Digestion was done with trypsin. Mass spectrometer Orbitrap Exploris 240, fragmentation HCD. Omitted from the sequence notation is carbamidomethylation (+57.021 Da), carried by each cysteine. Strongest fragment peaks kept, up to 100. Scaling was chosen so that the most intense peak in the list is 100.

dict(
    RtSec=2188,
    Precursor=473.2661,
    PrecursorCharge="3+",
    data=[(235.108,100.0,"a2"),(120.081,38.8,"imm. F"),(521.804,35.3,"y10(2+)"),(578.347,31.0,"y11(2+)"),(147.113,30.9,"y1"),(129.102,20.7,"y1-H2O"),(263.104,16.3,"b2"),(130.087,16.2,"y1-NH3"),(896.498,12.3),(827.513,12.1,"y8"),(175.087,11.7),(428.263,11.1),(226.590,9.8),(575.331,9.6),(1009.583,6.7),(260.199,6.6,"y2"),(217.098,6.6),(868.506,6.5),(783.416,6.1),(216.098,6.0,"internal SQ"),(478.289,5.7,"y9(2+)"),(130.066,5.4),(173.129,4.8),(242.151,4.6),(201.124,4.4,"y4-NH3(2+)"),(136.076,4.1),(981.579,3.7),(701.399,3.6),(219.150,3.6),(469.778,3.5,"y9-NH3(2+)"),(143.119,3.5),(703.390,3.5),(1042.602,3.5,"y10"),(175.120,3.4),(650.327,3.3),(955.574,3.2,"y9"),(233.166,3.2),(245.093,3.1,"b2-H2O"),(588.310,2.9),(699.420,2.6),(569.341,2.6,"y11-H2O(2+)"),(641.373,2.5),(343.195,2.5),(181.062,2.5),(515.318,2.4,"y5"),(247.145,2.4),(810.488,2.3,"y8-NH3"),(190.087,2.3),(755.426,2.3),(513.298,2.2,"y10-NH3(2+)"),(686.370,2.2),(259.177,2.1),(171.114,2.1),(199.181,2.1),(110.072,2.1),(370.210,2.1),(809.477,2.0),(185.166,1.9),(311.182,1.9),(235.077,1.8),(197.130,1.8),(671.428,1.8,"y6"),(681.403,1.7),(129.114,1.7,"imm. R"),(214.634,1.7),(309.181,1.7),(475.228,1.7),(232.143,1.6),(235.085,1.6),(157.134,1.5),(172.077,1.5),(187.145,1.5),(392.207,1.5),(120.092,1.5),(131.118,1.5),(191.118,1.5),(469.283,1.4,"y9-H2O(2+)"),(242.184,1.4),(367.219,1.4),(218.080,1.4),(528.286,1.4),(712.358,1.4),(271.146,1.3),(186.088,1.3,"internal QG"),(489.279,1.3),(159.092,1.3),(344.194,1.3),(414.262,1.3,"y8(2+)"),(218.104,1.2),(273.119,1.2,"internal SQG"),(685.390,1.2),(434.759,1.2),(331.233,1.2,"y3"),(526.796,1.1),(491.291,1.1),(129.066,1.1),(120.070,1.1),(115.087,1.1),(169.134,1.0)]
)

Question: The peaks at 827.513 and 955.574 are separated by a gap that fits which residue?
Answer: The two peaks differ by 128.061; this matches glutamine (Q), residue mass 128.059.

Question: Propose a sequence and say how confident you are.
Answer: DFLSQGVRPSALK, probability 99%

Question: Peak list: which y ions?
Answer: y1, y2, y3, y5, y6, y8, y9, y10 and y11.

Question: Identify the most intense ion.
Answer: What appears at m/z 235.108 is a2, namely the first 2 residues (DF), charge 1+, minus CO.